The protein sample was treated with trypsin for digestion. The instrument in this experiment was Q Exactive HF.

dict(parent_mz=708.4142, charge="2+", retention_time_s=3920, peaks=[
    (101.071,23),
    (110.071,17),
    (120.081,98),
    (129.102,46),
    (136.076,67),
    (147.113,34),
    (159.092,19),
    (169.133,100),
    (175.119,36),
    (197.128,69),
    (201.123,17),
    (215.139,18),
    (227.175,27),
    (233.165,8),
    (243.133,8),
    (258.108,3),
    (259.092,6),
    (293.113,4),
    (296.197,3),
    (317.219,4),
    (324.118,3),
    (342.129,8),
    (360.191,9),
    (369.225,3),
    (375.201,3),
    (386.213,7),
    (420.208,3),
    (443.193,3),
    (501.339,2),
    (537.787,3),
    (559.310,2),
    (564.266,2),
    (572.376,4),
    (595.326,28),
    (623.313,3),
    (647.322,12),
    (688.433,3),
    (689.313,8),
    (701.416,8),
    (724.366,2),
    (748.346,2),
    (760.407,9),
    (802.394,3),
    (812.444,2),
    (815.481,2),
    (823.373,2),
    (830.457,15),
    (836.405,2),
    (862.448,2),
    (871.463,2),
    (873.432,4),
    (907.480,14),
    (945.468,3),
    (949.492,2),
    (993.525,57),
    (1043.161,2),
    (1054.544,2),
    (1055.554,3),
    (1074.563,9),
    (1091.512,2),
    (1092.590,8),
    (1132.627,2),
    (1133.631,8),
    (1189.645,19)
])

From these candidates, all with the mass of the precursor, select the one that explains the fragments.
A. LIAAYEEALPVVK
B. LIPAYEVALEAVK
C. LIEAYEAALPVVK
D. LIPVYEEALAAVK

Answer: D
The number of matched b and y ions is 4 for A, 6 for B, 4 for C and 11 for D.

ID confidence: 99%
Fragment annotation: y1 at 147.113, y3 at 317.219, y5 at 501.339, y6 at 572.376, y7 at 701.416, y8 at 830.457, y9 at 993.525, y10 at 1092.590, y11 at 1189.645, y11++ at 595.326, b2 at 227.175, y1-H2O at 129.102, y8-H2O at 812.444, int(PVY) at 360.191, int(PVYEEA) at 689.313, Imm-Y at 136.076